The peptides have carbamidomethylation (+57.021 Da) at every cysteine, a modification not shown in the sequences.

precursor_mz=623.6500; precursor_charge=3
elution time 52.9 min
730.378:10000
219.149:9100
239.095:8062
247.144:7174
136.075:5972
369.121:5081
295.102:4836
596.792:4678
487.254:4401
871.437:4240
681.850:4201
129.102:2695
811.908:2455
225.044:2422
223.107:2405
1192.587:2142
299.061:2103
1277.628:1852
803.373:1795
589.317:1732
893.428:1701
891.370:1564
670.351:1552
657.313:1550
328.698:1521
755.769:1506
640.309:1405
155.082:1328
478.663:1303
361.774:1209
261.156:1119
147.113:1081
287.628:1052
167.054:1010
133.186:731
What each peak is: 129.102: y1-18, 136.075: immonium Y, 147.113: y1, 155.082: internal-PG, 219.149: a2, 247.144: b2, 487.254: y13^3+, 596.792: y10^2+, 681.850: y12^2+, 730.378: y13^2+, 811.908: y14^2+, 871.437: y7, 1192.587: y10
Proposed peptide: VFYPGLPSHPQHQYAK (probable)
Molecular formula: C89H125N23O22 | Mass error: -4.7 ppm | Intensity explained: 56% | Backbone bonds with an ion: 6 of 15 | Source protein: plant cystathionine gamma-synthase (cbl-1, O02215) | Measured neutral mass: 1867.928 Da | Stretches of unproven order: V1-F2, G5-L6, P7-H9, P10-A15

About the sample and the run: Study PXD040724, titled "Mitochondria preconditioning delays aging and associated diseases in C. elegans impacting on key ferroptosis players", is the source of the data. Material from Caenorhabditis elegans was analysed. Sample conditions: material: whole worms; extract: tryptic digest of worm lysate. The digestion used trypsin. Measurements were performed with Q Exactive as the instrument.